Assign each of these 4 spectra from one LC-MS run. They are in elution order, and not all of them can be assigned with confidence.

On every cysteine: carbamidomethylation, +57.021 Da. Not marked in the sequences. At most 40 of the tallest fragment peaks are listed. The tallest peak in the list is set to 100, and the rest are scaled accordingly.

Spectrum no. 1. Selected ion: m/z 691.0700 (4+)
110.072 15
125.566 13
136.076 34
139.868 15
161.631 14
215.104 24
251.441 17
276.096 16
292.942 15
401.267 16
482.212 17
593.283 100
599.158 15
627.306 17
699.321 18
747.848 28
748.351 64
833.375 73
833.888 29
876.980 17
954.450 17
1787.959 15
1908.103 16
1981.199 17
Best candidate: VDSAATSGYEIGNPPDYRGQSCMKR as its M+2 isotope
ID confidence: 90%
Calculated monoisotopic mass: 2758.2439 Da
Stretches of unproven order: V1-D2, S3-Y9, E10-I11, G12-N13, P15-D16, Y17-R25
Peak assignments:
136.08: Y immonium
215.10: b2
593.28: y9++
699.32: y11++
747.85: y12++
748.35: y12++ 13C
833.38: y14++
954.45: y16++

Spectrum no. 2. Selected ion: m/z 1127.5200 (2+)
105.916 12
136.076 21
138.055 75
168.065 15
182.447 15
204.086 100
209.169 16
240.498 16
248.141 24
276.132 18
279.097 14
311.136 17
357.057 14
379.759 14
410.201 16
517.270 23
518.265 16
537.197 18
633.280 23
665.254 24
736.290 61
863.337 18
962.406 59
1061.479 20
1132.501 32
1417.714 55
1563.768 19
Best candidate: QFYDQALQQAVVDDDAN[Deamidated]NAK
ID confidence: 45%
Other candidates: QFYDQALQQAVVDDDANN[Deamidated]AK - 35%
Peak assignments, taking the likeliest candidate:
136.08: Y immonium
248.14: a2
276.13: b2
279.10: int. YD
311.14: int. FY
518.27: y5
537.20: b4-NH3
633.28: y6
665.25: b5-NH3
736.29: b6-NH3
863.34: y8
962.41: y9
1061.48: y10
1132.50: y11

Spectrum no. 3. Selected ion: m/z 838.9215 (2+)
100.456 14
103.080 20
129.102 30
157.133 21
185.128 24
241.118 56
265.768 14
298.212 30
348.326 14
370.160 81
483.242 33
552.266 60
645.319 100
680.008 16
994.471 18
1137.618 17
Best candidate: [Delta:H(2)C(2)]-VDELSLYSVPEGQSK
ID confidence: 40%
Peak assignments:
129.10: y1-H2O
241.12: b2
370.16: b3
483.24: b4
552.27: b5-H2O
645.32: y6

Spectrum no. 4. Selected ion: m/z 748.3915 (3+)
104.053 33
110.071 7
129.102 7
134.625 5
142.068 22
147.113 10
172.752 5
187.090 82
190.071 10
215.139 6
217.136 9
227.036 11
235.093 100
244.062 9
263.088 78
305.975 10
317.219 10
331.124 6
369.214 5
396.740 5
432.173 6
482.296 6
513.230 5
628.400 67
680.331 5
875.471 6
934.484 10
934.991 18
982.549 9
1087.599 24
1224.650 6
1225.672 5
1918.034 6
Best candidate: MMITSQDVLHSW[Oxidation]AVPTLGLK
ID confidence: 35%
Peak assignments:
104.05: M immonium
110.07: H immonium
129.10: y1-H2O
147.11: y1
215.14: int. IT
235.09: a2
263.09: b2
317.22: y3
331.12: int. SQD
369.21: int. AVPT
432.17: int. TSQD
482.30: int. PTLGL
628.40: y6
875.47: y16-NH3++
934.48: y17++
934.99: y17++ 13C
1087.60: y10
1224.65: y11

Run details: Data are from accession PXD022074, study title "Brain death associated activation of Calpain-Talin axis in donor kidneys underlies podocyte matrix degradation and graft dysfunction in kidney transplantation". The biological source of the sample is Homo sapiens. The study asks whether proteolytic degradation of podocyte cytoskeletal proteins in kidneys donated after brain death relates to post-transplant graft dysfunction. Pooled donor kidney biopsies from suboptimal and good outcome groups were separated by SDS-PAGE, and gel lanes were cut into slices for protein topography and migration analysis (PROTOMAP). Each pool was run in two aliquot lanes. The sample: run type: fraction series; material: kidney cortex biopsy, pooled; fraction: gel slice 21. Peptides were produced with trypsin as the protease. The mass spectrometer was Q Exactive HF.